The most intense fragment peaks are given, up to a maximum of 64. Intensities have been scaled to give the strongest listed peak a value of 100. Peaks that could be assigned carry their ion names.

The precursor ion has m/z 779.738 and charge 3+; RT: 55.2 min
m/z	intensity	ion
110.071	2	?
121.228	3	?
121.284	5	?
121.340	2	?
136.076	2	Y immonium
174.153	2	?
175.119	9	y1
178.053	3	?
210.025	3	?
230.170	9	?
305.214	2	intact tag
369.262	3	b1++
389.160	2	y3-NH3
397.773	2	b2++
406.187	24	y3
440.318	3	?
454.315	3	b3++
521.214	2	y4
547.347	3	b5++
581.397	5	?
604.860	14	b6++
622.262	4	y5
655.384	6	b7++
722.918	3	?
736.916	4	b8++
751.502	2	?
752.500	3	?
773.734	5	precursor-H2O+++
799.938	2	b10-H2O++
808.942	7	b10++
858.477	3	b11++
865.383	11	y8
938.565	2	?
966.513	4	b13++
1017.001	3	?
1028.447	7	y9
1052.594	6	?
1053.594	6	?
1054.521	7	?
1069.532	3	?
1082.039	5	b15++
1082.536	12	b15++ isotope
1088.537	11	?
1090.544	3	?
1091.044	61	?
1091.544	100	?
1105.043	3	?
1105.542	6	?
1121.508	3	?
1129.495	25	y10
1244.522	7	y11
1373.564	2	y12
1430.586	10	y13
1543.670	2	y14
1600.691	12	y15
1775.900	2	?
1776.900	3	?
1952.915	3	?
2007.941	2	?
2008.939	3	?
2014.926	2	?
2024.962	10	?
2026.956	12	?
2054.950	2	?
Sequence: [TMTpro]-K[TMTpro]GLGEDTYSGVTDC[Carbamidomethyl]AR
Certainty: 99%
Runners-up: nothing close
Formula: C86[13C]14H163N23[15N]4O34S
Share of listed intensity explained: 40%
Cleavages seen: 13 of 15
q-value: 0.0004
Protein's organism: Mus musculus

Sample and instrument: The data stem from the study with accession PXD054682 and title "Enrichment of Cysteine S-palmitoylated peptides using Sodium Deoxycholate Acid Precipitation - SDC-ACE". Species listed for the study: Acyrthosiphon pisum and Mus musculus. The sample: material: tissue membrane protein fraction (pooled TMT mix of six tissues); tmt channels: kidney, heart, brain, liver, brown adipose tissue, white adipose tissue (2 replicates each), tissue mixture; extract: SDC-ACE enriched de-palmitoylated peptides; method: TMTpro labelling, high pH RP fractionation, Orbitrap Exploris 480, HCD; fraction: high pH fraction 04. Peptides were produced with trypsin as the protease. Fragmentation was done with HCD.